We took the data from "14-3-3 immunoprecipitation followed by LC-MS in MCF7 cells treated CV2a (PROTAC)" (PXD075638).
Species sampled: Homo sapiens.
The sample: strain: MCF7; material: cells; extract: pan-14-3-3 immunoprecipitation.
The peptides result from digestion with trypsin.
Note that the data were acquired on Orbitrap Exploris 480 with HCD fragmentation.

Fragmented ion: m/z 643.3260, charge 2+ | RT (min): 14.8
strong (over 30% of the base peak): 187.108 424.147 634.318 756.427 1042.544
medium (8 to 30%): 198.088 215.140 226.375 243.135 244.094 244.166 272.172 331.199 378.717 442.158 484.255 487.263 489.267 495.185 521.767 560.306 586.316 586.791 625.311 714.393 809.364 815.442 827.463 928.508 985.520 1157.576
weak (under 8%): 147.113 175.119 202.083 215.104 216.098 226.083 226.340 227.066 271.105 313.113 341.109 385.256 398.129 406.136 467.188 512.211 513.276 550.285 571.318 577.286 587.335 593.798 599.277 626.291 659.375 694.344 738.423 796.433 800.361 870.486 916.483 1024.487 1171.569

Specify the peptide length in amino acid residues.
Residue count: 14.

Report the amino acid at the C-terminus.
Lysine, K.

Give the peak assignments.
ion	m/z
y1+	147.113
y2+	244.166
y3+	331.199
y5+	489.267
y6+	560.306
y7+	659.375
y8+	756.427
y8++	378.717
y9+	827.463
y10+	928.508
y11+	985.520
y12+	1042.544
y13+	1157.576
b2+	244.094
y8-H2O+	738.423
y12-NH3++	513.276
b2-H2O+	226.083
b2-NH3+	227.066
b4-NH3+	341.109
b5-NH3+	442.158
b6-H2O+	512.211
b12-H2O+	1024.487
a2+	216.098
prec-H2O++	634.318

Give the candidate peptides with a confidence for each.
{"QDGGTAPVASASPK": "near certain"}

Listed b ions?
b2.

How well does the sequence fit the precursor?
The theoretical value, m/z 643.3228, yields a relative error of +5.0 ppm.

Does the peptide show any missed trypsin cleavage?
No missed sites.